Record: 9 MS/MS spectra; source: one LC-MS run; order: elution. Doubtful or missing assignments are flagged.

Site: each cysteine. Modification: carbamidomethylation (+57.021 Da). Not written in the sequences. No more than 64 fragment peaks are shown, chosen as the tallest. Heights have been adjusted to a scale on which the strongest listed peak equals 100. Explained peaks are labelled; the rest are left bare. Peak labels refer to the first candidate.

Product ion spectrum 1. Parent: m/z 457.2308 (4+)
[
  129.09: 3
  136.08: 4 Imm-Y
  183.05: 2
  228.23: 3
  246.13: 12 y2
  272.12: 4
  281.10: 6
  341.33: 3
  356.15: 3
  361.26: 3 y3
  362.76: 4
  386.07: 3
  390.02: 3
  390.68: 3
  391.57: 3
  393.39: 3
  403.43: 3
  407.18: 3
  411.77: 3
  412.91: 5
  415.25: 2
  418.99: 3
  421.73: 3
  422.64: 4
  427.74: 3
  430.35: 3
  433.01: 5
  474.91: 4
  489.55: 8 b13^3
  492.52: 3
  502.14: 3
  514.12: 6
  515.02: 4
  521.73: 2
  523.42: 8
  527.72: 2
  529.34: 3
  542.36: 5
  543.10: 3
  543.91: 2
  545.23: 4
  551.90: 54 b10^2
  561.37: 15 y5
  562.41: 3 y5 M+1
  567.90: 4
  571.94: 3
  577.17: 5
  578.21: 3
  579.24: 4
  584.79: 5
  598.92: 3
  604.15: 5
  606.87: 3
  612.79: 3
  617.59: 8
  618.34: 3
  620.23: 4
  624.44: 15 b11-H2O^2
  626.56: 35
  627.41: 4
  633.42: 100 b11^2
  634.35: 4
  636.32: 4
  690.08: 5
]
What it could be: {"KCTKPDLSN[+0.9840]GYISDVK": 0.80}

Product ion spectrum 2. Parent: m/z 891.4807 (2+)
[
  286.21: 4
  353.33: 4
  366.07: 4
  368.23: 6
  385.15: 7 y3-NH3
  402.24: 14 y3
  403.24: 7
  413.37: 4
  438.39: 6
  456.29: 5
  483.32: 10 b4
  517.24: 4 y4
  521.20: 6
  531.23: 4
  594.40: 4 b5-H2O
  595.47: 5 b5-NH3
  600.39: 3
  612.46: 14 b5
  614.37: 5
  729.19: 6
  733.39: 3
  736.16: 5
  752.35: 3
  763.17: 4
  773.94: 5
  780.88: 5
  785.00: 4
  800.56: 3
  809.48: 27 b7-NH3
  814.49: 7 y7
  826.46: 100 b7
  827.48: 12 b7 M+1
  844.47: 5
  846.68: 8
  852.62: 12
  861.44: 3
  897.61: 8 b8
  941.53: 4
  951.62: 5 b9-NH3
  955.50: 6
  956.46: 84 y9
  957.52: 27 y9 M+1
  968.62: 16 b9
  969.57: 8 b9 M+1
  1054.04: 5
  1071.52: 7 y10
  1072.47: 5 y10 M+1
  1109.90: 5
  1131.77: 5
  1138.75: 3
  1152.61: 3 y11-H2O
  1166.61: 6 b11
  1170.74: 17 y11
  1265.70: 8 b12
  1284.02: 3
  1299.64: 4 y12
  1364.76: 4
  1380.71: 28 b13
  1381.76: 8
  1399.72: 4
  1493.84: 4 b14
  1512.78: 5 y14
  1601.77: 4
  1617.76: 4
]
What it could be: {"RLNVEVDAAPTVDLNR": 0.99}
Elemental formula: C75H128N24O26; Monoisotopic mass: 1780.9432 Da; Source protein: Keratin, type I cuticular Ha1 (KRT31, Q15323); Termini: one end was not made by the enzyme; Residues whose order the peaks leave open: R1-L2, N3-V4, P10-T11, N15-R16

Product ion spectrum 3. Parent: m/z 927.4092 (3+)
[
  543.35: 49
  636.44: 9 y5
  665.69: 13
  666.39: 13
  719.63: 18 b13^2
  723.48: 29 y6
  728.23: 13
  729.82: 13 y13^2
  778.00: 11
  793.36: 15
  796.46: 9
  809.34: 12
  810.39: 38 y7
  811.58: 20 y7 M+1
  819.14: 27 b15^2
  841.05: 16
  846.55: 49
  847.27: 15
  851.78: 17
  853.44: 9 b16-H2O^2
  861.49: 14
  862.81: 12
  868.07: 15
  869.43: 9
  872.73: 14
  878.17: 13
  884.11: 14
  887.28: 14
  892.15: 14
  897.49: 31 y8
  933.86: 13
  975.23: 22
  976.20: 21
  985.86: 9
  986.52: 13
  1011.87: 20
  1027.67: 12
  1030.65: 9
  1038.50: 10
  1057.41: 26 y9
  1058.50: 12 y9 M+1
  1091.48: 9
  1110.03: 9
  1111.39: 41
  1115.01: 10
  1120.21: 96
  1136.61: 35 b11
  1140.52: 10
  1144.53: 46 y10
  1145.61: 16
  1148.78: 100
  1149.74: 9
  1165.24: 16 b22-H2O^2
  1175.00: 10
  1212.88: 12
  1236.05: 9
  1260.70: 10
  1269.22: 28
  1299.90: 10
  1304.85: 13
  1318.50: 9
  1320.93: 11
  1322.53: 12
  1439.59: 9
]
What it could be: {"KFGGTICSGDIWDQASCSSSTTCVR": 0.90}
Elemental formula: C113H178N34O42S3; Monoisotopic mass: 2779.2000 Da; Source protein: Complement component C8 alpha chain (C8A, P07357); Termini: one end was not made by the enzyme; Residues whose order the peaks leave open: K1-I11, Q14-A15, T21-R25

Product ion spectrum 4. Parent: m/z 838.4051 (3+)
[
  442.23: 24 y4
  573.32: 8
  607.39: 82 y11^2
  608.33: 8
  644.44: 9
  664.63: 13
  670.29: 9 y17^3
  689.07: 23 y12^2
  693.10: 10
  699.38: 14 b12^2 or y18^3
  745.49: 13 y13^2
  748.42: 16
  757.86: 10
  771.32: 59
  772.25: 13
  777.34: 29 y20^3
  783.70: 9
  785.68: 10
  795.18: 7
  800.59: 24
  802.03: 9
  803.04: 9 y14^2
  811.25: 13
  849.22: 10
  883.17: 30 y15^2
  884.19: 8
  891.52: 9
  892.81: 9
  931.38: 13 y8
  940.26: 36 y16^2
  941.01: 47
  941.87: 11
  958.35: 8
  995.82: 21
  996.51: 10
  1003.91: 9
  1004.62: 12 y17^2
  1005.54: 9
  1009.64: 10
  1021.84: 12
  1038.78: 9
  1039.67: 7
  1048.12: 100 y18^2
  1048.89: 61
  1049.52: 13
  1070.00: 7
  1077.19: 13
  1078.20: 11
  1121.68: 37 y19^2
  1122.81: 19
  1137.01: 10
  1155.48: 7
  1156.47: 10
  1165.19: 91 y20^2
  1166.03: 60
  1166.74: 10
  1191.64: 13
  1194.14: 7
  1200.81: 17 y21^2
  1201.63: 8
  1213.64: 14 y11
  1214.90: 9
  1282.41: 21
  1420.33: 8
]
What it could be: {"IASFSQN[+0.9840]CDIYPGKDFVQPPTK": 0.75, "IASFSQ[+0.9840]NCDIYPGKDFVQPPTK": 0.20}
Source protein: Kininogen-1 (KNG1, P01042)

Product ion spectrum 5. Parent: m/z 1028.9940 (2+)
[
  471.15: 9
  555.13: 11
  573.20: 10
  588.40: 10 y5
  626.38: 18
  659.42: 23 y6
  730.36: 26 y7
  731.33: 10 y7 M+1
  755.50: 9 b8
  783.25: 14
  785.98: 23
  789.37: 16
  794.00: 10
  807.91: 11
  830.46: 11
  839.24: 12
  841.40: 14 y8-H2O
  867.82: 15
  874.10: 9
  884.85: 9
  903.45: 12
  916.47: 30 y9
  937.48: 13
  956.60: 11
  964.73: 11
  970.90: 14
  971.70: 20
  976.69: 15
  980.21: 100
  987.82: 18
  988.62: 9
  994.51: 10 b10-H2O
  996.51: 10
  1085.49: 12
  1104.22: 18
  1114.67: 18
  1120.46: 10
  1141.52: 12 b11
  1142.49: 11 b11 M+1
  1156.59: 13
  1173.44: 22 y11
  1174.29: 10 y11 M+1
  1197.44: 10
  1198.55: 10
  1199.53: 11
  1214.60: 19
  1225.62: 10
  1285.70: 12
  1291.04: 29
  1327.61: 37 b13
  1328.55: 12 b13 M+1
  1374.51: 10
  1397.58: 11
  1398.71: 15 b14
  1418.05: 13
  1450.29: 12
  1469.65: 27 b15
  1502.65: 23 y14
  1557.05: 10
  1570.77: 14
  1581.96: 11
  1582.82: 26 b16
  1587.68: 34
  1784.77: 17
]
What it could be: {"LEAAVAEAEQQ[+0.9840]GEAALNDAR": 0.60, "LEAAVAEAEQ[+0.9840]QGEAALNDAR": 0.25}

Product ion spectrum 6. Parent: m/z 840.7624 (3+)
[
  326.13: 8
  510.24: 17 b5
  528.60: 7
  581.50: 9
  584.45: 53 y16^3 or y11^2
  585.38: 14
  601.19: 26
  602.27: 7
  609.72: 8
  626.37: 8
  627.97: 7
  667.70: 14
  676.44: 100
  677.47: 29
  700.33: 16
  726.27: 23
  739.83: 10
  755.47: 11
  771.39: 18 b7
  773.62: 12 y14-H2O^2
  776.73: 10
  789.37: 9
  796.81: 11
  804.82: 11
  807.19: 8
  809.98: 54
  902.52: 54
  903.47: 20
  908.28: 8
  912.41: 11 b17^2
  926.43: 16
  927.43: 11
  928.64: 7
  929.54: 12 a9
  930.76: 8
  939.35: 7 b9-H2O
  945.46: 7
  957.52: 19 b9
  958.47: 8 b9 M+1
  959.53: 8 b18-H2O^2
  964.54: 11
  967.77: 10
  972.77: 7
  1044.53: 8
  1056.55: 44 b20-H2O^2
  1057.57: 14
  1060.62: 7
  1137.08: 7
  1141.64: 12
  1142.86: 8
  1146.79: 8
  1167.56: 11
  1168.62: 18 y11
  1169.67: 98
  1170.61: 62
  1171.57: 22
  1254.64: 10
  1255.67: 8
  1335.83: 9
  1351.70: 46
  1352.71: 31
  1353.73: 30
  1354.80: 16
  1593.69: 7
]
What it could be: {"GSVHQ[+0.9840]NFADFTFATGKIIGHMLK": 0.25, "GSVHQN[+0.9840]FADFTFATGKIIGHMLK": 0.20}

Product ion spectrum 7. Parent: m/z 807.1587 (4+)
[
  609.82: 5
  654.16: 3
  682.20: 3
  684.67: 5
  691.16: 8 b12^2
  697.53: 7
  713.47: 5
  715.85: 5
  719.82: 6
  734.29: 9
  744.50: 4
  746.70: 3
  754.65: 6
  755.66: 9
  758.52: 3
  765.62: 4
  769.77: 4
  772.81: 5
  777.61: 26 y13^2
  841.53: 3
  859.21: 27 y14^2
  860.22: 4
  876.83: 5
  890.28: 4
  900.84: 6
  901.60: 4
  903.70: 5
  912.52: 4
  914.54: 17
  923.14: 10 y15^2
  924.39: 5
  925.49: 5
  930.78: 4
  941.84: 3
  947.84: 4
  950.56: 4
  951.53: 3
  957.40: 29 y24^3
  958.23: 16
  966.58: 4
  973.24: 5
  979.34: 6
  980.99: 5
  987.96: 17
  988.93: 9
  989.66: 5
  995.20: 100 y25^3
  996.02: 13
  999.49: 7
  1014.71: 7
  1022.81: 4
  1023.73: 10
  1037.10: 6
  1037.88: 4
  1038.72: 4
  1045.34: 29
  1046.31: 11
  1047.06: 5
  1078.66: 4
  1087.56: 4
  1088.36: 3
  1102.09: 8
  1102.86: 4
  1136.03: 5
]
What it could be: {"LELELRPTGEIEQYSVSATYELQREDR as its M+1 isotope": 0.80, "LELELRPTGEIEQYSVSATYELQ[+0.9840]REDR": 0.05}
Source protein: Apolipoprotein B-100 (APOB, P04114)

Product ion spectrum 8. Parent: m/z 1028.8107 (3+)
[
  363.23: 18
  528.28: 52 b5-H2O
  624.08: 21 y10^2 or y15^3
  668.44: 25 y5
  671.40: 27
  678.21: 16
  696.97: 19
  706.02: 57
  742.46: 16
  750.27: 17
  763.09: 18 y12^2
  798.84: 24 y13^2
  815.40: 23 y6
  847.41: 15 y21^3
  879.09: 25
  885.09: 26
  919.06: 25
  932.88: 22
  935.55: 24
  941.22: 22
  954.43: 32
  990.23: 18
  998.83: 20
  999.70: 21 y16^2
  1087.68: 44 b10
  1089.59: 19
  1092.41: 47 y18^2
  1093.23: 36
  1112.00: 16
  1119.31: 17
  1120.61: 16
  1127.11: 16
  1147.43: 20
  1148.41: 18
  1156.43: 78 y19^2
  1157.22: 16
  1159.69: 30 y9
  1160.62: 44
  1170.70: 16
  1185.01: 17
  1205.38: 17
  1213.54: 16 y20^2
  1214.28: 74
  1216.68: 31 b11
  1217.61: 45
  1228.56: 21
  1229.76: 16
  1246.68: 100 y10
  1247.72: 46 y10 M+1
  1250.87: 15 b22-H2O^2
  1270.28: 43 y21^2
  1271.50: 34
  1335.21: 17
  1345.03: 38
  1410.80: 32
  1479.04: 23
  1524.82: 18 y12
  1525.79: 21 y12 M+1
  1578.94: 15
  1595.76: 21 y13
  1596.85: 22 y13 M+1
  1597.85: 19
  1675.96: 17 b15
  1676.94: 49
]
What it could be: {"ELS[-18.0106]SFIDKGQELCADYSENTFTEYKK": 0.35, "ELSS[-18.0106]FIDKGQELCADYSENTFTEYKK": 0.35, "E[-18.0106]LSSFIDKGQELCADYSENTFTEYKK": 0.20}
Source protein: Vitamin D-binding protein (GC, P02774)

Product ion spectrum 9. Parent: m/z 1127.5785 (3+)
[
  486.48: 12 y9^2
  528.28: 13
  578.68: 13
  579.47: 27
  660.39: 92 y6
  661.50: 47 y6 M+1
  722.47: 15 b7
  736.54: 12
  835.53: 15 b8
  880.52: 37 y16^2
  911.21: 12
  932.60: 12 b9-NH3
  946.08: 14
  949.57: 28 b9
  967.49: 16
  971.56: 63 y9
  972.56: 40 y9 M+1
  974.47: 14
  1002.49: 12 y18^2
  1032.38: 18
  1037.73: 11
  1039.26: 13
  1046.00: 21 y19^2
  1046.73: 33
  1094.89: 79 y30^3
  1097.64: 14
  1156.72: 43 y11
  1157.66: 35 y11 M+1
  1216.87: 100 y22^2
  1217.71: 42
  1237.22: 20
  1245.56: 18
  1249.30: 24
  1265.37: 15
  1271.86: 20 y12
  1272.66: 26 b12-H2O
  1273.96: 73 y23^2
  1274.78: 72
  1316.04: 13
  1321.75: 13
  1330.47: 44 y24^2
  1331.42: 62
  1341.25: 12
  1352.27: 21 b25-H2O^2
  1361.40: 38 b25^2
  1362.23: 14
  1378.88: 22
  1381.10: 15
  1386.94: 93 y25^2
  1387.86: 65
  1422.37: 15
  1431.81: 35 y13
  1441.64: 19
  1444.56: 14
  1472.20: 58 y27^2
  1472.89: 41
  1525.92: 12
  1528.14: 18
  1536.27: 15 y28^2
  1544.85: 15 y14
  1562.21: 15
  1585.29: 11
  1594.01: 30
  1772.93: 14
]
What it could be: {"VPNQGIIINPMLSDETNICN[+0.9840]GKPVDGLTTLR": 0.90}
Elemental formula: C144H242N40O49S2; Monoisotopic mass: 3379.7116 Da; Source protein: Proteoglycan 4 (PRG4, Q92954); Residues whose order the peaks leave open: P2-N3, G5-I6, P10-L12, D14-E15, T16-N17, G21-K22, P23-D25, G26-R31

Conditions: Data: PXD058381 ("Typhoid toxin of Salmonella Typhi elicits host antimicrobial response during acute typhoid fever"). Sample origin: Homo sapiens. Experimental condition: material: blood plasma, immunodepleted of 14 abundant proteins. Proteins were subjected to digestion with trypsin. The peptide ions were fragmented by CID; the mass spectrometer was LTQ Orbitrap Elite. Fragment tolerance: 0.5 m/z.